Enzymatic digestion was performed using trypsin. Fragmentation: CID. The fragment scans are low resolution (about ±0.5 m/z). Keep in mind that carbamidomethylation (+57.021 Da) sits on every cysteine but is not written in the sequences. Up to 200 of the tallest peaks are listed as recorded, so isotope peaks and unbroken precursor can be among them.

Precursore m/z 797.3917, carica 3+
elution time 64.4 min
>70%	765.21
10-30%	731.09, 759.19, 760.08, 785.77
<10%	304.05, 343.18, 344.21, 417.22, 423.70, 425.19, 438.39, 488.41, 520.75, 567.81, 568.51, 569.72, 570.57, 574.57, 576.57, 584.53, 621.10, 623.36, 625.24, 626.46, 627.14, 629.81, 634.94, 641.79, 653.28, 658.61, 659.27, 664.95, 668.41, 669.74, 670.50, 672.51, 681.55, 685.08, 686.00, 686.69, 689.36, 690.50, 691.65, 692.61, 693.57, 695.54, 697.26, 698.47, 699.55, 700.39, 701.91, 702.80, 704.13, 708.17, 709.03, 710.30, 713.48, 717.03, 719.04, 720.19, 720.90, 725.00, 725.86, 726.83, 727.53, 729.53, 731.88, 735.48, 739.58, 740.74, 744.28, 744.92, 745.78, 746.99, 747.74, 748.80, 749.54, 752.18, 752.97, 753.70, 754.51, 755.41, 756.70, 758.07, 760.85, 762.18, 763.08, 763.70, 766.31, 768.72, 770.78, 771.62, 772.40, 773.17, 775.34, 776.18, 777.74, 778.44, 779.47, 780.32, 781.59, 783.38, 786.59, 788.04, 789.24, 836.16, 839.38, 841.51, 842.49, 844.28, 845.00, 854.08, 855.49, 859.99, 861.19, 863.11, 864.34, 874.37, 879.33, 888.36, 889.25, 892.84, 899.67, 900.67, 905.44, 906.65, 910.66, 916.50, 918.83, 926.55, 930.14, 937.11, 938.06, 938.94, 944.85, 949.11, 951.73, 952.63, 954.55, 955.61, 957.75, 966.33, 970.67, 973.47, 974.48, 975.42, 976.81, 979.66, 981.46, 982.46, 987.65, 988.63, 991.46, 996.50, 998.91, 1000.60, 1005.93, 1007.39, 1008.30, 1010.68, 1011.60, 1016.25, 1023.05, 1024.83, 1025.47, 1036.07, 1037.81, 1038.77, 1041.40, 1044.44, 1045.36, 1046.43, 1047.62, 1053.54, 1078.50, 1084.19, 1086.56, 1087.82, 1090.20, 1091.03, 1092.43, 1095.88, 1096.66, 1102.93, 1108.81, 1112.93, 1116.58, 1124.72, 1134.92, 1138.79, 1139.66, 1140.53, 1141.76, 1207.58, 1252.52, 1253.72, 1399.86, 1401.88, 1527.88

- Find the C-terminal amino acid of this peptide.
  That is arginine (R).

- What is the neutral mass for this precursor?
  It is 2389.153 Da, since (m/z − 1.00728) × 3 gives that value.

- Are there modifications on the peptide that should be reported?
  Yes. Modification(s): phosphorylation on S16.

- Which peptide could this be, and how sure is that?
  LSTDTGEHLGLQFQQS(ph)PKPAR
Probability: 0.99

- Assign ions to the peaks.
  765.21: prec-H3PO4+++ | 731.09: y19+++ | 719.04: y12++ | 568.51: y5 | 987.65: y17++ | 937.11: y16++ | 1046.43: y19-H3PO4++ | 775.34: y13++ | 863.11: b16-H3PO4++ | 954.55: b9 | 343.18: y3 | 1124.72: b11

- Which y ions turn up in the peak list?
  y3, y5, y12, y13, y16, y17 and y19.

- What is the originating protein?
  Cysteine and glycine-rich protein 3 (Csrp3, P50462), residues 80 to 100.

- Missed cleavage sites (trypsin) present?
  No, none.